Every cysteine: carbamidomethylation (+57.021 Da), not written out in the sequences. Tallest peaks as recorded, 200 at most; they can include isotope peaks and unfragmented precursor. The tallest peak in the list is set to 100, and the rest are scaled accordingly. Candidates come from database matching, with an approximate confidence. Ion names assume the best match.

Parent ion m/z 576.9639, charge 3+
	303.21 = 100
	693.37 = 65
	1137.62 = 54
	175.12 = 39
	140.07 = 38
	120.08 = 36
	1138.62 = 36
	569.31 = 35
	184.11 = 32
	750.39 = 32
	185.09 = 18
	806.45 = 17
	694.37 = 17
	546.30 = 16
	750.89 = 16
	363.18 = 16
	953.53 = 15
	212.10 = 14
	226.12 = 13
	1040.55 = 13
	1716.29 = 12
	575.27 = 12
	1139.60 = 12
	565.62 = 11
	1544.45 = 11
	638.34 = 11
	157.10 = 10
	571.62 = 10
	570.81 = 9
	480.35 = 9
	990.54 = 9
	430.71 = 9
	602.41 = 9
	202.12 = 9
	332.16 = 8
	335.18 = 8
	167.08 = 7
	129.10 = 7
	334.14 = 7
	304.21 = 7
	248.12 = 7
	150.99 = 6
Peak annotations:
303.21 → y2
693.37 → y5
1137.62 → y9
175.12 → y1
120.08 → imm. F
1138.62 → y9 13C
569.31 → y9²⁺
750.39 → y12²⁺
185.09 → internal PS
806.45 → y6
694.37 → y5 13C
546.30 → y4
750.89 → y12²⁺ 13C
363.18 → internal PQH
953.53 → y7
212.10 → b2-H2O
226.12 → internal PQ
1040.55 → y8
575.27 → b5-NH3
157.10 → internal PS-CO
202.12 → a2
332.16 → internal PSF
167.08 → internal PS-H2O
304.21 → y2 13C
First choice: QTPQHPSFLFQDKR
Probability correct: 99%
Modified residues: none; Formula: C78H117N23O22; Monoisotopic mass: 1727.8744 Da; Precursor mass error: -2.6 ppm; Intensity explained: 74%; Bond coverage: 9 of 13; Species: Homo sapiens; Residues whose order the peaks leave open: Q1-T2, P3-H5, Q11-D12

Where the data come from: The sample was obtained from Homo sapiens. The sample: strain: OVCAR5; material: exosomes from cell culture; health: epithelial ovarian cancer; method: Q Exactive LC-MS/MS. Peptides were fragmented with HCD.